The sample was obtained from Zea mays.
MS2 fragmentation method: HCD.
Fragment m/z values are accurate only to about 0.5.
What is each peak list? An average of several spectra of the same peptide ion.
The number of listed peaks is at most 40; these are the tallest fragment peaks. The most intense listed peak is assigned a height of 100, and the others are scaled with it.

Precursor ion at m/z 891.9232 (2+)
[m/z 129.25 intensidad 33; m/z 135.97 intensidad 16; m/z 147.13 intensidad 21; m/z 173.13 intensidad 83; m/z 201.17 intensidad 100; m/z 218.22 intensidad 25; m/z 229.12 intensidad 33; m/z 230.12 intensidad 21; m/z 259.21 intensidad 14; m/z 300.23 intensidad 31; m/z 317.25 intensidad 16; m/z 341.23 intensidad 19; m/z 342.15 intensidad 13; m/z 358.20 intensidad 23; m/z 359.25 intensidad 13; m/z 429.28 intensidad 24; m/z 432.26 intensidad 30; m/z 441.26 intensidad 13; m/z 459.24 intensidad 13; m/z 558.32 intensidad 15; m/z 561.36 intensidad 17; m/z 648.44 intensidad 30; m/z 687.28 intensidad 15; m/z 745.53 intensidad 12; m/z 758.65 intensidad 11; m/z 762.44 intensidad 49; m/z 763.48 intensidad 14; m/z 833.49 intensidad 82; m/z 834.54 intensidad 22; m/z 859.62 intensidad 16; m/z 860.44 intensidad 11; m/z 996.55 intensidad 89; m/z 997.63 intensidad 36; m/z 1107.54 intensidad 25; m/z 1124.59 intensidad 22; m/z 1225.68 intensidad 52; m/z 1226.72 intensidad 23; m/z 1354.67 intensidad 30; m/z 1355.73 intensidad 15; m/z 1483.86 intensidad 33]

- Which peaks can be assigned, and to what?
  147.13 is y1 | 218.22 is y2 | 317.25 is y3 | 432.26 is y4 | 561.36 is y5 | 648.44 is y6 | 762.44 is y7 | 833.49 is y8 | 996.55 is y9 | 1124.59 is y10 | 1225.68 is y11 | 1354.67 is y12 | 1483.86 is y13 | 201.17 is b2 | 300.23 is b3 | 429.28 is b4 | 558.32 is b5 | 129.25 is y1-H2O | 1107.54 is y10-NH3 | 173.13 is a2 | 763.48 is y7 13C | 834.54 is y8 13C | 997.63 is y9 13C | 1226.72 is y11 13C | 1355.73 is y12 13C

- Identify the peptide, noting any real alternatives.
  SIVEETQYANSEDVAK
Match confidence: secure

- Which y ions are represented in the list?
  y1, y2, y3, y4, y5, y6, y7, y8, y9, y10, y11, y12 and y13.

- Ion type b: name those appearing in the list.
  b2, b3, b4 and b5.